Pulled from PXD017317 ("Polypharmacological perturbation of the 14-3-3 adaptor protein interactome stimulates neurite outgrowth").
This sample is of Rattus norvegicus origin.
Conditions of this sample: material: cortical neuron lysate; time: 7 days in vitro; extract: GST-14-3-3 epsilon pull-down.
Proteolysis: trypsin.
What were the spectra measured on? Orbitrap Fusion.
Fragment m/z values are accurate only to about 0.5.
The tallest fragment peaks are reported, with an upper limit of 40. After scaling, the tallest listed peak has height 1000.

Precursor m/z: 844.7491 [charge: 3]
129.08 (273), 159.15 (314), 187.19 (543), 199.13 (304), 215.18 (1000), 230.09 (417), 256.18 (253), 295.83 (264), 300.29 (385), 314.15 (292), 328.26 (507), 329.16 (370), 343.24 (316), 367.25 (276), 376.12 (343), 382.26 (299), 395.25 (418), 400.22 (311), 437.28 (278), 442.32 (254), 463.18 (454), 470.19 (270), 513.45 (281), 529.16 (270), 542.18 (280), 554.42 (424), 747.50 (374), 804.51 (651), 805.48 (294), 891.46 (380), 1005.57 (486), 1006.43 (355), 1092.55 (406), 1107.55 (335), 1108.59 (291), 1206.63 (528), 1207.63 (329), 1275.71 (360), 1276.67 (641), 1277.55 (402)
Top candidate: TLLLAAAEGAAAGSEGGSGGSGGGGISGGSR
How sure: fairly high
Chemical formula: C101H170N34O42; Calculated monoisotopic mass: 2531.2212 Da; Precursor mass error: +1.7 ppm; Bond coverage: 11 of 30; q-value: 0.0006; Organism: Rattus norvegicus; Residues the ladder does not order: T1-L2, L4-E15, G23-I26, G29-R31
Labelled peaks:
129.08 (273) = ?, 159.15 (314) = ?, 187.19 (543) = a2+, 199.13 (304) = ?, 215.18 (1000) = b2+, 230.09 (417) = ?, 256.18 (253) = ?, 295.83 (264) = ?, 300.29 (385) = a3+, 314.15 (292) = ?, 328.26 (507) = b3+, 329.16 (370) = ?, 343.24 (316) = ?, 367.25 (276) = ?, 376.12 (343) = y4+, 382.26 (299) = ?, 395.25 (418) = ?, 400.22 (311) = ?, 437.28 (278) = ?, 442.32 (254) = ?, 463.18 (454) = y5+, 470.19 (270) = ?, 513.45 (281) = ?, 529.16 (270) = ?, 542.18 (280) = ?, 554.42 (424) = ?, 747.50 (374) = y9+, 804.51 (651) = y10+, 805.48 (294) = y10+ 13C, 891.46 (380) = y11+, 1005.57 (486) = y13+, 1006.43 (355) = y13+ 13C, 1092.55 (406) = y14+, 1107.55 (335) = b28++, 1108.59 (291) = ?, 1206.63 (528) = y16+, 1207.63 (329) = y16+ 13C, 1275.71 (360) = ?, 1276.67 (641) = ?, 1277.55 (402) = ?